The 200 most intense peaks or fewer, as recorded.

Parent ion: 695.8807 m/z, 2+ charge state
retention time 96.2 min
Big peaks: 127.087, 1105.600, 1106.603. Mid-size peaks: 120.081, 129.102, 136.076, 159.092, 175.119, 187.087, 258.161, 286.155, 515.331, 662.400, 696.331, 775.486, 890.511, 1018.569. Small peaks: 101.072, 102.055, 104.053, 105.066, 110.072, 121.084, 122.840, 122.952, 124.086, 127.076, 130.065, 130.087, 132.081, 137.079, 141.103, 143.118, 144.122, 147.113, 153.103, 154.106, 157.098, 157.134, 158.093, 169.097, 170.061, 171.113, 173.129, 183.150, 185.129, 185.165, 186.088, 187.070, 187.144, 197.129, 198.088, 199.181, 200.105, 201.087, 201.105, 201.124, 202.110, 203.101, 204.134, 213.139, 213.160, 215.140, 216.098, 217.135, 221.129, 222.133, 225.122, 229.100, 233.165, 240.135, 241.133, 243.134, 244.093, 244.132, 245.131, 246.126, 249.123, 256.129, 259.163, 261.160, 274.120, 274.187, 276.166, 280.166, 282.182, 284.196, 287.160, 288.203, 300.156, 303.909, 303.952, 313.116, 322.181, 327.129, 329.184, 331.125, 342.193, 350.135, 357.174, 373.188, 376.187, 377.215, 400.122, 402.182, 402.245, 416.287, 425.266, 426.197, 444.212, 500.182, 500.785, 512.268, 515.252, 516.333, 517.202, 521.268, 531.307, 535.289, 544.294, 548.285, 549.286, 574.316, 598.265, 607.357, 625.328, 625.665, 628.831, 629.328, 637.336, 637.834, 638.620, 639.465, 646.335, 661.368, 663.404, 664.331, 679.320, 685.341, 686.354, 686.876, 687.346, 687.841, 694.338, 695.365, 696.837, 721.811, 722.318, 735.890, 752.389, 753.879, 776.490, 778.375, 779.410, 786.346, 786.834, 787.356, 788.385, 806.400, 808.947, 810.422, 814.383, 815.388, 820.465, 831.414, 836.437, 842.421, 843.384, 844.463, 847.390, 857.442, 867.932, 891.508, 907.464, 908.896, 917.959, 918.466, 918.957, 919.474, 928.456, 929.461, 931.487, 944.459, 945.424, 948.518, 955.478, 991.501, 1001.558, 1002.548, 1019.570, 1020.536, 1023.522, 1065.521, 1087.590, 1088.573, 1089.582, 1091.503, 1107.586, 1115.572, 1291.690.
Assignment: VWSQDLFLQVR
Est. probability: 99%
Not ruled out: n/a
Mods: none | Molecular formula: C65H99N17O17 | Calculated monoisotopic mass: 1389.7405 Da | Explained intensity: 50% | Cleavages seen: 10 of 10
Matched peaks:
101.072,Imm-Q
120.081,Imm-F
121.084,Imm-F M+1
158.093,y1-NH3
159.092,Imm-W
175.119,y1
198.088,int SQ-H2O
216.098,int SQ
233.165,int LF-CO
244.093,int QD
246.126,int WS-CO
258.161,a2
259.163,a2 M+1
261.160,int LF
274.120,int WS
274.187,y2
286.155,b2
287.160,b2 M+1
313.116,int SQD-H2O
331.125,int SQD
373.188,b3
376.187,int DLF
402.245,y3
444.212,int SQDL
500.785,y8-H2O++
515.331,y4
516.333,y4 M+1
517.202,int WSQD
544.294,y9-H2O++
598.265,b5-H2O
637.336,y10-H2O++
637.834,y10-H2O++ M+1
662.400,y5
663.404,y5 M+1
686.876,precursor-H2O++
775.486,y6
776.490,y6 M+1
890.511,y7
891.508,y7 M+1
1018.569,y8
1019.570,y8 M+1
1087.590,y9-H2O
1088.573,y9-NH3
1089.582,y9-NH3 M+1
1105.600,y9
1106.603,y9 M+1
1291.690,y10

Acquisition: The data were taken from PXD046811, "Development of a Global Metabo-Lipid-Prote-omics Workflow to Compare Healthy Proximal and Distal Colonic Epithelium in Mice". Species: Mus musculus. Proximal and distal colonic epithelium of healthy wild-type mice were compared using a combined metabolomics, lipidomics and proteomics workflow. Each colon region was sampled from four mice in three biopsies each. The proteomics data are label-free. Conditions of this sample: genotype: wild type; health: healthy. The peptides result from digestion with trypsin. MS2 spectra: HCD, acquired on Q Exactive HF-X.